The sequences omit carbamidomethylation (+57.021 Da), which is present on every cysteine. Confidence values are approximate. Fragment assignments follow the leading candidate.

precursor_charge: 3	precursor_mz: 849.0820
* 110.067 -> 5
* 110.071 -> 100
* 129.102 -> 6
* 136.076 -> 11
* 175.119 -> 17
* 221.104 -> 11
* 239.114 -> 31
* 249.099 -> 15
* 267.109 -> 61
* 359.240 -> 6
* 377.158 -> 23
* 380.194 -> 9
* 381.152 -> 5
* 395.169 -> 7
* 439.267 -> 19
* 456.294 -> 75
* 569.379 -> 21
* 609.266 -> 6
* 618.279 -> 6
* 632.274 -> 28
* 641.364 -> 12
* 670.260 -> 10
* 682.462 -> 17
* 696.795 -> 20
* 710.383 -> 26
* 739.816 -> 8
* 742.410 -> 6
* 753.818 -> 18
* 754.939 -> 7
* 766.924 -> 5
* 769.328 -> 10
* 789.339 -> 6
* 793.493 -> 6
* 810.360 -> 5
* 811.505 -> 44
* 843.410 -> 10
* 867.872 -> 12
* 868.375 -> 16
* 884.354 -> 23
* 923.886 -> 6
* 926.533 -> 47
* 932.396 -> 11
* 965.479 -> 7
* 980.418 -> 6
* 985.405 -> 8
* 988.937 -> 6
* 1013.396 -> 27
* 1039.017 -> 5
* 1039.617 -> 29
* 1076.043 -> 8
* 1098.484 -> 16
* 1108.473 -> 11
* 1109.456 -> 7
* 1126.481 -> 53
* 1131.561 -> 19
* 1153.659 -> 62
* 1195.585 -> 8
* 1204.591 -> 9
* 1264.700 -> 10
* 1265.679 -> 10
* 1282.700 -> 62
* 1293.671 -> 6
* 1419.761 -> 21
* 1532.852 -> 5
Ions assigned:
y1	175.119
y3	359.240
y4	456.294
y5	569.379
y6	682.462
y7	811.505
y8	926.533
y9	1039.617
y10	1153.659
y11	1282.700
y12	1419.761
y12++	710.383
y13	1532.852
y13++	766.924
y18++	1076.043
y20++	1204.591
b2	267.109
b3	395.169
b5	670.260
b6	769.328
b7	884.354
b8	1013.396
b9	1126.481
b10++	632.274
b11++	696.795
b12++	753.818
b13++	810.360
b14++	867.872
b15++	932.396
b16++	988.937
y4-NH3	439.267
y7-H2O	793.493
y11-H2O	1264.700
y11-NH3	1265.679
y17-NH3++	1039.017
y19-NH3++	1131.561
y20-H2O++	1195.585
b2-H2O	249.099
b3-H2O	377.158
b9-H2O	1108.473
b9-NH3	1109.456
b15-NH3++	923.886
b16-NH3++	980.418
a2	239.114
a8	985.405
a9	1098.484
parent-NH3+++	843.410
ELH internal	380.194
HEN internal	381.152
imm(H)	110.071
b14++ isotope	868.375
Best hit: HEQGW(diox)VDELHENLDELIPAIR - 0.90
Formula: C111H169N31O38
Precursor error: -0.1 ppm
Neutral mass: 2544.224 Da
Order taken from the database: G4-W5, A19-I20

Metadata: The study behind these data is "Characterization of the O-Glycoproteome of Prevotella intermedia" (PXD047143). The sample derives from Prevotella intermedia ATCC 25611 = DSM 20706. Recorded for this sample: strain: ATCC 25611. The protease used was trypsin. The experiment used Orbitrap Fusion Lumos as its mass spectrometer.